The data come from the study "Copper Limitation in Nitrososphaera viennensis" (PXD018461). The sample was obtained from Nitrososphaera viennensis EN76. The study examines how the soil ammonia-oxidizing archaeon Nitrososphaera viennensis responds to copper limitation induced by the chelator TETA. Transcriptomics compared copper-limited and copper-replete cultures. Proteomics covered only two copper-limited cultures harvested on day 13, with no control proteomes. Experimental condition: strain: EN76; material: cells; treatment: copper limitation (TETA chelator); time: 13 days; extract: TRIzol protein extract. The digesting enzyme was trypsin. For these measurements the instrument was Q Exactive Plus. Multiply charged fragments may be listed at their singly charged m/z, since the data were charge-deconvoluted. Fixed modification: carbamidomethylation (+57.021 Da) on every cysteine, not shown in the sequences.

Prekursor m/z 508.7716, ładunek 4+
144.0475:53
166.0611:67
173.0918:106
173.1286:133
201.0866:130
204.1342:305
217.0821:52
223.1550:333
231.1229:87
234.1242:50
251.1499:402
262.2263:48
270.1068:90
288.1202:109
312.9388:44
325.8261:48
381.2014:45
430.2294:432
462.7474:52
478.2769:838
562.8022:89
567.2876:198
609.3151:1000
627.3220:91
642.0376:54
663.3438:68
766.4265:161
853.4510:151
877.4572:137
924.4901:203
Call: HIINMVAESIASAKHPEGK, probability 0.99
Formula: C88H146N26O27S
Theoretical neutral mass: 2031.0571 Da
Bond coverage: 11 of 18
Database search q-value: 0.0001
Residues the ladder does not order: H1-I2, I3-N4, V6-A7, S9-I10, A13-K14, P16-E17, G18-K19
Labelled peaks: 204.13 y2, 430.23 y4, 567.29 y5, 766.43 y7, 853.45 y8, 924.49 y9, 462.75 y9++, 562.80 y11++, 627.32 y12++, 251.15 b2, 478.28 b4, 609.32 b5, 223.16 a2, 173.09 AE-CO internal, 201.09 AE internal, 217.08 ES internal, 270.11 AES-H2O internal, 288.12 AES internal